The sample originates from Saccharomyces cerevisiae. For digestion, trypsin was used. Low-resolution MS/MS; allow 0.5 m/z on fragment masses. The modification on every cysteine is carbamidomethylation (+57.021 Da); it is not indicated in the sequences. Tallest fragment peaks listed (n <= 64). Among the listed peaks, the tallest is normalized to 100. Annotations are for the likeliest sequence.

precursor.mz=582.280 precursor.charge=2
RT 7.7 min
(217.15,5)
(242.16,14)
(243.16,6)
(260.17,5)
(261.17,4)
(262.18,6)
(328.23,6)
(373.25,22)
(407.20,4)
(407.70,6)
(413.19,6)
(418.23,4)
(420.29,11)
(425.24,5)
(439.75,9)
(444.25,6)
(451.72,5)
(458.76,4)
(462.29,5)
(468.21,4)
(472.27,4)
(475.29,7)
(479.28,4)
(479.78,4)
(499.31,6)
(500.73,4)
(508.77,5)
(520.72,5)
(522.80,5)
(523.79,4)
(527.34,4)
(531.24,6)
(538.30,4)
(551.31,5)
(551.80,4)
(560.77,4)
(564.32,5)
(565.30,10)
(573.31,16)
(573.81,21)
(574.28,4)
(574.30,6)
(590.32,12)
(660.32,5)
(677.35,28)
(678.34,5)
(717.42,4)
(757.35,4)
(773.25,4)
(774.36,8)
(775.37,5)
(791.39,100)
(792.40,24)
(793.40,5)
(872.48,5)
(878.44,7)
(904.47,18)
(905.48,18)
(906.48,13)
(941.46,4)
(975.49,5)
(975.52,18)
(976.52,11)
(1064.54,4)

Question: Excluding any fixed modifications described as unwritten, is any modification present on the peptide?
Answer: No, nothing to report.

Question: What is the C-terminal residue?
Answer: Lysine, i.e. K.

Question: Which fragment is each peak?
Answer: 242.16 = b3-H2O | 260.17 = b3 | 262.18 = y2 | 373.25 = b4 | 475.29 = y4 | 590.32 = y5 | 660.32 = y6-NH3 | 677.35 = y6 | 678.34 = y6 M+1 | 774.36 = y7-NH3 | 791.39 = y7 | 792.40 = y7 M+1 | 904.47 = y8 | 975.52 = y9 | 976.52 = y9 M+1

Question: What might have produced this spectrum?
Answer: TSALNSDNVDK, near certain, 99%

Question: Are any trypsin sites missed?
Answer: None were missed.

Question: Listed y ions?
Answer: y2, y4, y5, y6, y7, y8 and y9.